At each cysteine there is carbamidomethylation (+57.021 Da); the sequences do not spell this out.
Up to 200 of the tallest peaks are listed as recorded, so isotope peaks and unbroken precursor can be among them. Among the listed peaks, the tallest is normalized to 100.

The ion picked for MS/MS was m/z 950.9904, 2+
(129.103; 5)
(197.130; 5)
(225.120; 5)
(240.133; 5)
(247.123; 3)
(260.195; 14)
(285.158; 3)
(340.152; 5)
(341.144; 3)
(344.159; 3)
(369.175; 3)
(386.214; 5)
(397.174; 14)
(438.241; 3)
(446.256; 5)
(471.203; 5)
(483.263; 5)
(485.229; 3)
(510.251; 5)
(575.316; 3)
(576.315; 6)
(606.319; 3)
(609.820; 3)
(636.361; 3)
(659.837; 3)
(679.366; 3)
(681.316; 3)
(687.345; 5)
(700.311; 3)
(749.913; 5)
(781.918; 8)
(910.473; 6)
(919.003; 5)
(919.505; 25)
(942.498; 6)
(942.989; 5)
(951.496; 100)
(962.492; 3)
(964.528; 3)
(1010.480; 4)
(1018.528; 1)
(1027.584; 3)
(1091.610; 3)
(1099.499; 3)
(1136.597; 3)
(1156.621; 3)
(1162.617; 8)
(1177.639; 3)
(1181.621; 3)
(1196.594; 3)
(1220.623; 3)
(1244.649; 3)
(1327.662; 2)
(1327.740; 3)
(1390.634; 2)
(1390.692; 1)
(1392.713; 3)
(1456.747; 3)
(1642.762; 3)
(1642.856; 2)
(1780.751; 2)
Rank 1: [Gln->pyro-Glu]-QLDGLGNEKM[Oxidation]KLEGELK, 99%
Modified residues: cyclisation to pyroglutamate on the N-terminus and oxidation on M10
Formula: C81H137N21O29S
Theoretical neutral mass: 1899.9612 Da
Explained intensity: 20%
Bond coverage: 8 of 16
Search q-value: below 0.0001
Neutral mass: 1899.966 Da
Residues the ladder does not order: Q1-L2, G6-N7, K9-E13, G14-E15, L16-K17
Labelled peaks: 260.195 -> y2; 446.256 -> y4; 1091.610 -> y9; 1220.623 -> y10; 225.120 -> b2; 340.152 -> b3; 397.174 -> b4; 510.251 -> b5; 681.316 -> b7; 129.103 -> y1-H2O; 687.345 -> y12-H2O++; 197.130 -> a2; 369.175 -> a4

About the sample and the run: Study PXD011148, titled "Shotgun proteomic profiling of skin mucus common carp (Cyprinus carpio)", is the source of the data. The analysed material came from Cyprinus carpio. Recorded for this sample: material: skin mucus; treatment: non-exposed control; group: non-exposed control. Proteins were subjected to digestion with trypsin. Mass spectrometer: TripleTOF 5600.